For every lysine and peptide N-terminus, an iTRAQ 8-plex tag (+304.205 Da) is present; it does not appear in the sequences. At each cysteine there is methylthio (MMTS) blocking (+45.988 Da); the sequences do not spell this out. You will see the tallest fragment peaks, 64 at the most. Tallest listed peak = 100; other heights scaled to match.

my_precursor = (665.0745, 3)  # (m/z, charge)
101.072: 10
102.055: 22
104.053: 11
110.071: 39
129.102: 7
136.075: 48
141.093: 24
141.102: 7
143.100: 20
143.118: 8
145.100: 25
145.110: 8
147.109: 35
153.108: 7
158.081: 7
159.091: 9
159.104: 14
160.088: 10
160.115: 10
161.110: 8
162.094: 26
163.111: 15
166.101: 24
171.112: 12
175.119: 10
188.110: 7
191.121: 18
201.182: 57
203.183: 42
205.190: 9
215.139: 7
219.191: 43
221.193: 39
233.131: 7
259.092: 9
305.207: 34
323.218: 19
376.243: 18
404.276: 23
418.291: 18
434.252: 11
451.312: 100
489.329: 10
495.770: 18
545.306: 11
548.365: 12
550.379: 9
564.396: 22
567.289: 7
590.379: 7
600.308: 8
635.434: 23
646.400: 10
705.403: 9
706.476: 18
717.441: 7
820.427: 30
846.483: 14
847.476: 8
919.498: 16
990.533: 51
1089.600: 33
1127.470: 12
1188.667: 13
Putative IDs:
1) ALTN(deam)DVAVVVAALK: confident, 99%
Mods: deamidation on N4
Chemical formula: C76[13C]14H157N21[15N]2O26
Precursor mass error: -3.2 ppm
Bond coverage: 13 of 13
Taxon: Trichinella pseudospiralis
Observed mass: 1992.202 Da
Order not shown by the fragments: none
Assignments: b1 (376.243); y1 (451.312); b2 (489.329); y2 (564.396); b3 (590.379); y3 (635.434); b4 (705.403); y4 (706.476); b5 (820.427); b6 (919.498); b7 (990.533); b8 (1089.600); b9 (1188.667)

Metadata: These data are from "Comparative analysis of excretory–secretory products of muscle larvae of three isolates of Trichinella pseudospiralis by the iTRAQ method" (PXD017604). Biological source: Trichinella pseudospiralis. Sample conditions: material: excretory-secretory products of muscle larvae; time: muscle larva stage; isolates mixed: USA, Australia, Russia (2 channels each). Digested with trypsin. Spectrometer: Q Exactive.